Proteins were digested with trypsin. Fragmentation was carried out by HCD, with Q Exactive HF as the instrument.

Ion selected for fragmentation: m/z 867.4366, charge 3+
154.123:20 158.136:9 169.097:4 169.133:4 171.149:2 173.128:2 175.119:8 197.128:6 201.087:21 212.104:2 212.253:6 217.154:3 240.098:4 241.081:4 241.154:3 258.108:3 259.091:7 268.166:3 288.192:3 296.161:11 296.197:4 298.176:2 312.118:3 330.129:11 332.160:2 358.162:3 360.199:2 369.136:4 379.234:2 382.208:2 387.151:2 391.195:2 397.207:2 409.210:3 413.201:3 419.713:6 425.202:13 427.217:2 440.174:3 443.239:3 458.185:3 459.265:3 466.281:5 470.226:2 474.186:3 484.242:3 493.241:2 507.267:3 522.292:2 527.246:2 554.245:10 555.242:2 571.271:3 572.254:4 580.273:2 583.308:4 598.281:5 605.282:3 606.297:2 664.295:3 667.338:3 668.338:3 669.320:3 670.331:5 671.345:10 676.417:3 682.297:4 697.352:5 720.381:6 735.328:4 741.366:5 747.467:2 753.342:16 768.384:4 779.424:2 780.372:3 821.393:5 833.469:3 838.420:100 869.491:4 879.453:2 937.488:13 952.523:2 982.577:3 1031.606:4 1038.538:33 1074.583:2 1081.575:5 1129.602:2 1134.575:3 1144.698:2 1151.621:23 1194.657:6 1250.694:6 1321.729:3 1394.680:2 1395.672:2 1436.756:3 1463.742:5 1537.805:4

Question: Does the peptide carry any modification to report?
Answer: Yes, it bears cyclisation to pyroglutamate on the N-terminus.

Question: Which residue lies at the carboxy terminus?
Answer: That is arginine (R).

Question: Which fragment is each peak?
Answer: 169.097: PA internal | 175.119: y1 | 197.128: a2 | 201.087: AE internal | 212.104: GGP internal | 240.098: EQ-H2O internal | 241.081: EE-H2O internal | 258.108: EQ internal | 259.091: EE internal | 268.166: a3 | 296.161: b3 | 298.176: PVT internal | 312.118: AEE-H2O internal | 330.129: AEE internal | 332.160: PAY internal | 360.199: y3 | 387.151: EEQ internal | 397.207: a4 | 413.201: PVTD internal | 419.713: y7^2 | 425.202: b4 | 458.185: AEEQ internal | 484.242: PVTDA internal | 507.267: y4 | 554.245: b5 | 583.308: PVTDAV internal | 664.295: b6-H2O | 670.331: y5 | 682.297: b6 | 735.328: b7-H2O | 741.366: y6 | 753.342: b7 | 821.393: y7-NH3 | 838.420: y7 | 937.488: y8 | 1038.538: y9 | 1151.621: y10 | 1250.694: y11 | 1321.729: y12 | 1436.756: y13 | 1537.805: y14

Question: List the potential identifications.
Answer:
1. [Gln->pyro-Glu]-QIAEEQAGGPVTDAVITVPAYFGQR (confidence 99%)

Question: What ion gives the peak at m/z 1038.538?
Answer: Peak at m/z 1038.538, assigned y9: the last 9 residues (TVPAYFGQR), charge 1+.